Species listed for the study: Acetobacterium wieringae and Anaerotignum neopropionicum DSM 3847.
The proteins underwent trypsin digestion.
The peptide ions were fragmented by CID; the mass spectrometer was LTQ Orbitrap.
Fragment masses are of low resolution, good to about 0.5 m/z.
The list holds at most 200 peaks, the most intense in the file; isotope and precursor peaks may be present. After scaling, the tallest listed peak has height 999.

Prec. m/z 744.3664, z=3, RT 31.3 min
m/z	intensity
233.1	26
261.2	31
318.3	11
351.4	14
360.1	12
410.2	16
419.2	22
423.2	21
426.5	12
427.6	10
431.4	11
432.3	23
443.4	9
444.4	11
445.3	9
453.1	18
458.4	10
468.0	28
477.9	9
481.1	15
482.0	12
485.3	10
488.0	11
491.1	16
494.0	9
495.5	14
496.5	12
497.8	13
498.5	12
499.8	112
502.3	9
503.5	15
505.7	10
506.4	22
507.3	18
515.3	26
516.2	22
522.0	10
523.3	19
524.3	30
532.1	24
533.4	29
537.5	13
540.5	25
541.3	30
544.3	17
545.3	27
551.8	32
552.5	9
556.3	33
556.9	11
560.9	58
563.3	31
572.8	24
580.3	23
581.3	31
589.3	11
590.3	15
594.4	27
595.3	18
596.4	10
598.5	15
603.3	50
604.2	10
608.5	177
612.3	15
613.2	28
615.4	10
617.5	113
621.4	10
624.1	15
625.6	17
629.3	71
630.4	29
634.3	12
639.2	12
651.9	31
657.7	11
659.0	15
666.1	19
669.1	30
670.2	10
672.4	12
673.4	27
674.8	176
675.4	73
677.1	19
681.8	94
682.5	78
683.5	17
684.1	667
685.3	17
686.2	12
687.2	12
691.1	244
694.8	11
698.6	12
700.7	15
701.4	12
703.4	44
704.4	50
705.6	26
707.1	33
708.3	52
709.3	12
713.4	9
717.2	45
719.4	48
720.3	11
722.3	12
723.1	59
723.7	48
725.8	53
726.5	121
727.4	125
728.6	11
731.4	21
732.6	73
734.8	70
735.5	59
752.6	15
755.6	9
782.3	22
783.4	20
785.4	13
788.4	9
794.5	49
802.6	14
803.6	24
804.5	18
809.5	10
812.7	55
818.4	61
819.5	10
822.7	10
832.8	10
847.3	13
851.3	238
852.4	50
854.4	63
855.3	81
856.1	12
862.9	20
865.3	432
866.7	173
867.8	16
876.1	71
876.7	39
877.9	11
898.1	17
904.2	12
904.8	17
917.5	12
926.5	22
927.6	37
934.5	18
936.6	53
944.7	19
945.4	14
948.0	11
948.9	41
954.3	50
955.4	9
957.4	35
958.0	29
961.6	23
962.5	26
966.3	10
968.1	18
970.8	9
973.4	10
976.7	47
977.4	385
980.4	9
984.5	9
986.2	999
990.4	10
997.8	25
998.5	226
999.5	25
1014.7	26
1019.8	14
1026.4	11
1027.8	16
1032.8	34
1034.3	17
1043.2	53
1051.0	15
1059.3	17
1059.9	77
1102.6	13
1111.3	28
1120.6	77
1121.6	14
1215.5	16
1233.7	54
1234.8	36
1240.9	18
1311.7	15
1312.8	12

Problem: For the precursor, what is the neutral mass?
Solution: 2230.077 Da, which is the difference m/z − 1.00728 multiplied by 3.

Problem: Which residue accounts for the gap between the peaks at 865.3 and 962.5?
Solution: Spacing 97.2 -> proline (P), residue mass 97.1.

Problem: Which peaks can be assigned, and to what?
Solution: y8 = 794.5, y9 = 851.3, y10 = 998.5, y10 2+ = 499.8, y11 2+ = 556.3, y14 2+ = 684.1, y17 2+ = 876.1, b7 = 865.3, b8 = 962.5, b10 = 1120.6, b11 = 1233.7, b11 2+ = 617.5, b12 2+ = 691.1, y14-H2O 2+ = 674.8, b12-H2O 2+ = 681.8, a2 = 233.1, y6 or b11-H2O 2+ = 608.5, y19 2+ or b18 2+ = 986.2, y9 M+1 = 852.4, y10 M+1 = 999.5, b10 M+1 = 1121.6, b11 M+1 = 1234.8

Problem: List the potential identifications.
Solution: IFGYDRIPGTIM(ox)GGETM(ox)VGGK, 99%

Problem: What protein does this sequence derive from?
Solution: Phenylalanine--tRNA ligase beta subunit (pheT, A0ABY6HKW3, Acetobacterium wieringae), residues 475 to 495.

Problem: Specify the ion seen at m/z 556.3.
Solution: m/z 556.3, ion y11 2+, the last 11 residues (IMGGETMVGGK), charge 2+.

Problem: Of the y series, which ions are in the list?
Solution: y8, y9, y10, y11, y14 and y17.

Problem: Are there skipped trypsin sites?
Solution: The peptide has 1, after R6.